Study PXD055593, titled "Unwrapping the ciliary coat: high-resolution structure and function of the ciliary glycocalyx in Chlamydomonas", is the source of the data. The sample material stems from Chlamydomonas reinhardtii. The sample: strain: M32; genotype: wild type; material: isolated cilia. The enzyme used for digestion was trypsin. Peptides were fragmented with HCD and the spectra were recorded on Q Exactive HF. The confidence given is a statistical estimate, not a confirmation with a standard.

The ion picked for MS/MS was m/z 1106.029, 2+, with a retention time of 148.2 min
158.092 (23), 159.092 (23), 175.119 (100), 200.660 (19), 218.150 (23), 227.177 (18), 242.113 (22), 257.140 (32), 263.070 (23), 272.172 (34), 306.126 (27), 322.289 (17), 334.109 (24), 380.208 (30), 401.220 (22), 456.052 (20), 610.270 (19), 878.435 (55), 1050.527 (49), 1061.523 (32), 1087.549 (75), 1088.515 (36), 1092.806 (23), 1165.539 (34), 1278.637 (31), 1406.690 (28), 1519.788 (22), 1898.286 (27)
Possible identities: {"ADM(+15.99)WATIQLDTAPGVFESSR": 0.90}
PTMs: oxidation on M3
Chemical formula: C96H147N25O33S
Calculated monoisotopic mass: 2210.0314 Da
Intensity explained: 49%
Observed mass: 2210.043 Da
Order taken from the database: A1-M3, W4-T6, T11-A12, P13-S19
Peaks accounted for:
y_1 +R 175.119
y_8 878.435
y_10 +TA 1050.527
y_11 +D 1165.539
y_12 +L 1278.637
y_13 +Q 1406.690
y_14 +I 1519.788
b_3 +ADM(+15.99) 334.109
y_1-NH3 158.092
int DM(+15.99) 263.070
int PGVF 401.220
immonium W 159.092